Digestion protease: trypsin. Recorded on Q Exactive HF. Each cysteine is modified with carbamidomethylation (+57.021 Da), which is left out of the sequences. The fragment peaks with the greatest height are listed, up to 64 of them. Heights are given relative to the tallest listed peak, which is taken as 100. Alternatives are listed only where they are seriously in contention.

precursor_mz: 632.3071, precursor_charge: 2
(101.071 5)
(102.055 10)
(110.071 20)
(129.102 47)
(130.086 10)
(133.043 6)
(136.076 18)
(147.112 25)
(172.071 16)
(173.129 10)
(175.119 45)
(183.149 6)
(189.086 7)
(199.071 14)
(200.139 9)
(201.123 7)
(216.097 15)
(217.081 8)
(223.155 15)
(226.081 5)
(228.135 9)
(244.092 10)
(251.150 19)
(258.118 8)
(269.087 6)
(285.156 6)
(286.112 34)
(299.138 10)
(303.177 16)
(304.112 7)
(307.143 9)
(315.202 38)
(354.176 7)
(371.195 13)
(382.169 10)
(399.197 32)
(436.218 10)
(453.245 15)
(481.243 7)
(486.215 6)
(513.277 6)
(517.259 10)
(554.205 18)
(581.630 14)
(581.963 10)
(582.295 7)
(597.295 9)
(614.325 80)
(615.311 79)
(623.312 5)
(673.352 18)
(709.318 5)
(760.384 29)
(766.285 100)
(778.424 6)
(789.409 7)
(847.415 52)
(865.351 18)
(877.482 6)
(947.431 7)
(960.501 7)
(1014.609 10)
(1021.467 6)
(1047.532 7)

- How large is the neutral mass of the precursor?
  (m/z − 1.00728) × 2 = 1262.600 Da.

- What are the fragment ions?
  147.112 y1 +K, 315.202 y3 +PA, 517.259 y5 +SD, 673.352 y7 +GV, 760.384 y8 +S, 847.415 y9 +S, 960.501 y10 +L, 1047.532 y11 +S, 217.081 b2 +ES, 304.112 b3 +S, 129.102 y1-H2O, 130.086 y1-NH3, 200.139 y2-H2O, 201.123 y2-NH3, 199.071 b2-H2O, 486.215 b5-H2O, 102.055 a1, 189.086 a2

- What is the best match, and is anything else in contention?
  ESSLSSGVSDPAK (99%)
Another precursor seems to contribute: NGNLVPDSCCK (2+, m/z 632.28): 172.071 b2, 286.112 b3, 307.143 y2, 399.197 b4, 554.205 y4, 766.285 y6, 865.351 y7